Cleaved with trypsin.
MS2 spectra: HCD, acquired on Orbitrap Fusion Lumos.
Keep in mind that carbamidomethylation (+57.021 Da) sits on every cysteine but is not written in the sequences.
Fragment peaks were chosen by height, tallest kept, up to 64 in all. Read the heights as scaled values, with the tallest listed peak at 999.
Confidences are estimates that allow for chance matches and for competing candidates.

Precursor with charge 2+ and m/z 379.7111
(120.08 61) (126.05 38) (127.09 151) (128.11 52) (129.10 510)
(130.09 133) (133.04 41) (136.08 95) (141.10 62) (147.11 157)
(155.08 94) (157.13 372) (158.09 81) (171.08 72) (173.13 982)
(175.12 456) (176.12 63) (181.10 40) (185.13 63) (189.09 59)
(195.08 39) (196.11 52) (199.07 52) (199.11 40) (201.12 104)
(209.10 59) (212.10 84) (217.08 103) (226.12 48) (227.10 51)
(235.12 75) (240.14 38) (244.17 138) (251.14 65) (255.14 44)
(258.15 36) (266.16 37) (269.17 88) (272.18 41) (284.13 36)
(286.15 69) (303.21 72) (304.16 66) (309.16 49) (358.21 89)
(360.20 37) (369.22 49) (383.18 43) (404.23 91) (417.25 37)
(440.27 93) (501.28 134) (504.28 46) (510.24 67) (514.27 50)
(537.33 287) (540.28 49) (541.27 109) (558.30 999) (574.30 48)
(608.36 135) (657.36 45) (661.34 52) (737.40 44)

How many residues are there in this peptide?
Number of residues: 7.

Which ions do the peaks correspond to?
127.09 internal GP-CO, 155.08 internal GP, 158.09 y1-NH3, 173.13 a2, 175.12 y1, 181.10 internal PT-H2O, 199.11 internal PT, 201.12 b2, 240.14 b3-H2O, 251.14 y4²⁺, 286.15 y2-NH3, 404.23 y3, 501.28 y4, 540.28 y5-H2O, 541.27 y5-NH3, 558.30 y5, 657.36 y6

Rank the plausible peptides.
TVGPTQR
Confidence in the match: 95%

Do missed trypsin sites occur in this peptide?
No site was missed.

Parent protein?
Protein YIPF3 (Yipf3, Q3UDR8), residues 265 to 271.